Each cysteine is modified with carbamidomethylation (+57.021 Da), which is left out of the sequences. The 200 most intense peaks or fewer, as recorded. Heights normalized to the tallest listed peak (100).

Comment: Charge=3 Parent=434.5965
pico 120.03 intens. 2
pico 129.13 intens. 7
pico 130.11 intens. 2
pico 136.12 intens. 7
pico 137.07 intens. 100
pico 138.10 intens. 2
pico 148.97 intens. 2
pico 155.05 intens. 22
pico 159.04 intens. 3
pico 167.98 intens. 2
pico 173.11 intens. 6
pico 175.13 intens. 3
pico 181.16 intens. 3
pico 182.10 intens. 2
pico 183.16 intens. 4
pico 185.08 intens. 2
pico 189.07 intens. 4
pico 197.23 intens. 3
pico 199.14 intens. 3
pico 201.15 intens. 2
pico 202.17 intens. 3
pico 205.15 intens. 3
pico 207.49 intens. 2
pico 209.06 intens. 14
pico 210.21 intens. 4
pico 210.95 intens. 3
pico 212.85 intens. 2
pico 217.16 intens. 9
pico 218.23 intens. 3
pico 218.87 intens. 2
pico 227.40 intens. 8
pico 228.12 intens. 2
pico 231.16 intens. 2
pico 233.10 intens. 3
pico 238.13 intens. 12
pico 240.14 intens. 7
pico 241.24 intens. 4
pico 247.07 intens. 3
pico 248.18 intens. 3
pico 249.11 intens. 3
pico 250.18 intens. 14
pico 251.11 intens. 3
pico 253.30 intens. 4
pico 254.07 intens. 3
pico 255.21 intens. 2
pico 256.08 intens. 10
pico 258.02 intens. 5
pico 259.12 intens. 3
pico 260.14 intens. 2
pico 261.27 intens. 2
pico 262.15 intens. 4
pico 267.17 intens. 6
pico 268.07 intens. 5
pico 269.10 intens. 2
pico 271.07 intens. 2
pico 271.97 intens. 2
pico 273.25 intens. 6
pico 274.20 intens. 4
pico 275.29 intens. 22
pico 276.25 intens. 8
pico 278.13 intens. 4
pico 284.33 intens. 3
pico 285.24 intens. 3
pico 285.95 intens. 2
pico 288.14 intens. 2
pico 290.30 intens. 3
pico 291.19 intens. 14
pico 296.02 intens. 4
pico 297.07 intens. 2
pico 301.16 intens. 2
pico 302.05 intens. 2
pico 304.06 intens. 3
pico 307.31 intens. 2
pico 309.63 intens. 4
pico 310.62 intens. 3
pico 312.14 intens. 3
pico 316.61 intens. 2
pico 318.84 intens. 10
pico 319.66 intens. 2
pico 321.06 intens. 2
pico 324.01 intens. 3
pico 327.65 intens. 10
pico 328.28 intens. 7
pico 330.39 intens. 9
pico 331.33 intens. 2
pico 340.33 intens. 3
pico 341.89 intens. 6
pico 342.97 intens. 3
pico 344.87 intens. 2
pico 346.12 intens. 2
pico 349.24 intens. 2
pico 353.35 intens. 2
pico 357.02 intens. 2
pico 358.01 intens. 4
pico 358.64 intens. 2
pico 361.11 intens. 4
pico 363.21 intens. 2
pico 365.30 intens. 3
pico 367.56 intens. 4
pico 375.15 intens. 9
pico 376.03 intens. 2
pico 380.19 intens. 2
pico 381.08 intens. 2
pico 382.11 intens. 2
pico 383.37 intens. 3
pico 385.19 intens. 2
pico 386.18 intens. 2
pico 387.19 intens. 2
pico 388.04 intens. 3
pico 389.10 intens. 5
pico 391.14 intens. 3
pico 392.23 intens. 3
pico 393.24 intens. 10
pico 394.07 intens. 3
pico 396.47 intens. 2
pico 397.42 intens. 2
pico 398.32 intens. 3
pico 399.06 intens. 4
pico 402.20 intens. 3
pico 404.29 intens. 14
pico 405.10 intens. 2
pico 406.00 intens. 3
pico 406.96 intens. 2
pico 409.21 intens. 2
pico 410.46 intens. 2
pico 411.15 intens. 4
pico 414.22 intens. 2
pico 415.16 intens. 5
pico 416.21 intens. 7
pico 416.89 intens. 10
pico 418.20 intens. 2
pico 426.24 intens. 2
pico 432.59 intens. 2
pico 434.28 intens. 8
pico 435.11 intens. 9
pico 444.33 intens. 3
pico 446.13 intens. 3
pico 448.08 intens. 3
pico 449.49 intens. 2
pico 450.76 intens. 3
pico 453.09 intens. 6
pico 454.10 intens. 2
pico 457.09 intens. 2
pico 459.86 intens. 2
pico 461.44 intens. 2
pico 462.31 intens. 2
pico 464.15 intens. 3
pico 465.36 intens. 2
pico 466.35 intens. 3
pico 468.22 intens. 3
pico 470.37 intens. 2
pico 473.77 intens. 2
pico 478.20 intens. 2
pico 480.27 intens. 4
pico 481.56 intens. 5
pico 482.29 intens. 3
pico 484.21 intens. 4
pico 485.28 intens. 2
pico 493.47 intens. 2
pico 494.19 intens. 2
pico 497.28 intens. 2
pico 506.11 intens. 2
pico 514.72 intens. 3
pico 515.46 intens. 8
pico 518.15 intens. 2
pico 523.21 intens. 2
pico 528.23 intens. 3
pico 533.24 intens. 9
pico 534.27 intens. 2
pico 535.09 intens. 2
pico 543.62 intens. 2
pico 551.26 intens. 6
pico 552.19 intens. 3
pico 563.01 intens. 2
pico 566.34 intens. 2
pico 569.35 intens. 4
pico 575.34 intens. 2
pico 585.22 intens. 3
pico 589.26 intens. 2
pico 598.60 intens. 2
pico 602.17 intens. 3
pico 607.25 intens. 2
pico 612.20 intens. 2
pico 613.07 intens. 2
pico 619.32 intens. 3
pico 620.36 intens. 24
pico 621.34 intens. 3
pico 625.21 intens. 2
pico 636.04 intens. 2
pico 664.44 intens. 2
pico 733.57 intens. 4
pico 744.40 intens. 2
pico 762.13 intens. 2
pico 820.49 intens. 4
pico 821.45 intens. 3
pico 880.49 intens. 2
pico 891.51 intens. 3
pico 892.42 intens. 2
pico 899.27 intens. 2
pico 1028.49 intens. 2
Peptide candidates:
#1 K[+8.0142]HHASISELK[+8.0142]K[+8.0142]: very high, 99%
Modified residues: a heavy SILAC label on K1, a heavy SILAC label on K10 and a heavy SILAC label on K11; Calculated mass: 1300.7678 Da; Explained intensity: 27%; Backbone bonds with an ion: 8 of 10; Protein's organism: Homo sapiens; Precursor neutral mass: 1300.768 Da; Order not fixed by the main ion series: K1-H3
Fragment assignments: 137.07: y1-H2O | 620.36: y5 | 155.05: y1 | 404.29: y3 | 291.19: y2 | 393.24: b3-H2O | 256.08: b2-H2O | 533.24: y4 | 569.35: b5 | 411.15: b3 | 820.49: y7 | 621.34: y5 isotope | 482.29: b4 | 394.07: b3-H2O isotope | 891.51: y8 | 534.27: y4 isotope | 405.10: y3 isotope | 892.42: y8 isotope

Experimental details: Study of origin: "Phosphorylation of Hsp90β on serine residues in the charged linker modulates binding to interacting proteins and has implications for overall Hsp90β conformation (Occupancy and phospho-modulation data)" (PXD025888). Sample source (organism): Homo sapiens. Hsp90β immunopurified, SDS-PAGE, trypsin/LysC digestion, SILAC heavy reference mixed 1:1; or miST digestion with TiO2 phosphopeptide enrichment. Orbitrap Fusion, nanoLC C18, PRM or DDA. Mass spectrometer: Orbitrap Fusion. Fragment m/z values are accurate only to about 0.5.